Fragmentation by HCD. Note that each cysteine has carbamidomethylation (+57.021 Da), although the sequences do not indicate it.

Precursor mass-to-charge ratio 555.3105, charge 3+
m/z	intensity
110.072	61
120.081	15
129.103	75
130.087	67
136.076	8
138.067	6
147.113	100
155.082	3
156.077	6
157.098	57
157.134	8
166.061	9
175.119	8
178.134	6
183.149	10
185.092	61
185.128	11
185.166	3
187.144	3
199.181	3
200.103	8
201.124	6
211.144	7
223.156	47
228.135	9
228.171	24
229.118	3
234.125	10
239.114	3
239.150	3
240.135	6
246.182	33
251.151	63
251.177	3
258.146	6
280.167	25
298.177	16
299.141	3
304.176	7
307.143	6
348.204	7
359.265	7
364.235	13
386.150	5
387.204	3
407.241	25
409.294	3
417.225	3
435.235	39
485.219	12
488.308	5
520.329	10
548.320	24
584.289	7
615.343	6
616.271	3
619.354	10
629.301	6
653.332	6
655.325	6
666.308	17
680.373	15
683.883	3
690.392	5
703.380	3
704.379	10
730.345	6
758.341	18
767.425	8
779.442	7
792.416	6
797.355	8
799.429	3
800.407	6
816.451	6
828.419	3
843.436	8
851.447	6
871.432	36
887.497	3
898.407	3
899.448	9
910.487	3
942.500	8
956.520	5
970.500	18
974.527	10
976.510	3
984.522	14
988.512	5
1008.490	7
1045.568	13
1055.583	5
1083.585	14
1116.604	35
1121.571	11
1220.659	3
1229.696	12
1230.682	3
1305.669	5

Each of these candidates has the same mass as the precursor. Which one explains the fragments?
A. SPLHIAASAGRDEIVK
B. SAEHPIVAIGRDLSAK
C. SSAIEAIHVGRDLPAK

Chosen: A (SPLHIAASAGRDEIVK).

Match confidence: 99%
Peaks accounted for:
ion	m/z
y1 +K	147.113
y2 +V	246.182
y3 +I	359.265
y4 +E	488.308
y7 +GRD	816.451
y8 +A	887.497
y9 +S	974.527
y10 +A	1045.568
y11 +A	1116.604
y12 +I	1229.696
y12(2+)	615.343
y13(2+) +H	683.883
b2 +SP	185.092
b3 +L	298.177
b4 +H	435.235
b5 +I	548.320
b6 +A	619.354
b7 +A	690.392
b13	1305.669
b13(2+)	653.332
y1-18	129.103
y1-17	130.087
y2-18	228.171
y7-17	799.429
y9-18	956.520
b3-18	280.167
b4-18	417.225
a2	157.098
a4	407.241
a5	520.329
int(IA-28)	157.134
int(PL-28)	183.149
int(IA)	185.128
int(PL)	211.144
int(LH-28)	223.156
int(LH)	251.151
int(PLH)	348.204
int(LHI)	364.235
immonium H	110.072